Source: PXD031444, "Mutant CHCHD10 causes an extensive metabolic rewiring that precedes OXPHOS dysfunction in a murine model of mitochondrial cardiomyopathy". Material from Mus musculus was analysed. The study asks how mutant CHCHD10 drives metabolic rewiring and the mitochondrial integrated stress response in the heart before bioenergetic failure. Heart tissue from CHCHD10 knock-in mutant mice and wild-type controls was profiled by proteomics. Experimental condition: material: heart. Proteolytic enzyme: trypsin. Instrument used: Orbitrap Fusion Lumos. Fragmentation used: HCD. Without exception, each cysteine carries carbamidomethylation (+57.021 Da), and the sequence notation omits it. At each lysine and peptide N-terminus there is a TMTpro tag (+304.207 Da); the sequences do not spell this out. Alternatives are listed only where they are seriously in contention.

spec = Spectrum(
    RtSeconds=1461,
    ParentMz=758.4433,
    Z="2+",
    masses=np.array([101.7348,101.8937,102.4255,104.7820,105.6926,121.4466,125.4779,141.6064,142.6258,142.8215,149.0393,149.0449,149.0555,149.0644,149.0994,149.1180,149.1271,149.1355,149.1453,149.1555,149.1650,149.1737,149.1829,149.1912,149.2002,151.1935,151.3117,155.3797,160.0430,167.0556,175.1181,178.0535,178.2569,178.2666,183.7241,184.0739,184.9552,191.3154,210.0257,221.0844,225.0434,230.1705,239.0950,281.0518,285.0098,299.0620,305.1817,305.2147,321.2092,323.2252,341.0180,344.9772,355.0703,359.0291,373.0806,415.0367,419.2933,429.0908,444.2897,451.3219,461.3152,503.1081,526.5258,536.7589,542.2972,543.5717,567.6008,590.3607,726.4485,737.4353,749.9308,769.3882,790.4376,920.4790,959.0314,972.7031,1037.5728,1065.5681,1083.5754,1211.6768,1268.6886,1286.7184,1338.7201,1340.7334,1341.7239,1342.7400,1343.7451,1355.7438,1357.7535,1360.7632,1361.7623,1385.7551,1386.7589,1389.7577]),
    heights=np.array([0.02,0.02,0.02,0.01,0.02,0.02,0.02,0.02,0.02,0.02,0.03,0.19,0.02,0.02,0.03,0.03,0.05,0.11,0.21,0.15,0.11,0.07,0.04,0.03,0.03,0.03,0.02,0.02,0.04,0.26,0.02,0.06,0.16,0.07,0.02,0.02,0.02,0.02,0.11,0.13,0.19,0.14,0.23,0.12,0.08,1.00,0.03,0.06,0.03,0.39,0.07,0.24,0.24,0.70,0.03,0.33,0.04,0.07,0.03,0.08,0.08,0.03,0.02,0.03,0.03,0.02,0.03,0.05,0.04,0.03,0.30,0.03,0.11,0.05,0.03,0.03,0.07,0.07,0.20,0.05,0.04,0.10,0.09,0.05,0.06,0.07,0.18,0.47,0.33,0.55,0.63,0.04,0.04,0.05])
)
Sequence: REAEFQK, 70%
Precursor neutral mass: 1514.872 Da
Ion assignments:
| m/z | ion |
|---|---|
| 749.9308 | parent-NH3(2+) |
| 790.4376 | b4 |
| 451.3219 | y1 |
| 461.3152 | b1 |
| 1037.5728 | y6-H2O |
| 1065.5681 | b6 |
| 305.2147 | whole tag |
| 590.3607 | b2 |
| 920.4790 | b5-NH3 |
| 726.4485 | y3 |